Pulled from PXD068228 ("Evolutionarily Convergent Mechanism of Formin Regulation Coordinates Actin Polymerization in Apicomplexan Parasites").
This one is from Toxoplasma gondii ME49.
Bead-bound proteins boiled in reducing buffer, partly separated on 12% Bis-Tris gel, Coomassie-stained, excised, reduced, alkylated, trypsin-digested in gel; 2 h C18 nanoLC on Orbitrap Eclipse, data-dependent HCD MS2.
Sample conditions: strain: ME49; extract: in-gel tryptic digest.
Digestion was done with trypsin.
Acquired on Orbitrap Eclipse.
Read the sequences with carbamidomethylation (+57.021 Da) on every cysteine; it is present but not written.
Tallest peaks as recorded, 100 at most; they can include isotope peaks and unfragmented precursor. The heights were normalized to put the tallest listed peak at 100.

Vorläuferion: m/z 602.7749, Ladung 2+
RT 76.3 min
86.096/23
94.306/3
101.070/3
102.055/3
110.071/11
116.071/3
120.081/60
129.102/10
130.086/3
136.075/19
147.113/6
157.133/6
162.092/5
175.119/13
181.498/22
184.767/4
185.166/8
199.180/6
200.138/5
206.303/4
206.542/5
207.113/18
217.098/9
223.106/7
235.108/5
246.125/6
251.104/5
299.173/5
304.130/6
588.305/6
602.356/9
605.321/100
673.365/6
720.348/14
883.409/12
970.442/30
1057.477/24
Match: FSSYDPWFR
Estimated confidence: 0.99
Formula: C59H73N13O15; Calculated monoisotopic mass: 1203.5349 Da; Precursor mass error: +0.3 ppm; Matched intensity: 66%; Cleavages seen: 6 of 8; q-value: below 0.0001; From protein: EF hand domain-containing protein (TGME49_216620, A0A125YJZ8)
Matched peaks:
- y1, 175.12
- y4, 605.32
- y5, 720.35
- y6, 883.41
- y7, 970.44
- y8, 1057.48
- b2, 235.11
- b2-H2O, 217.10
- b3-H2O, 304.13
- a2, 207.11
- SY-CO internal, 223.11
- SY internal, 251.10
- Imm-F, 120.08
- Imm-Y, 136.08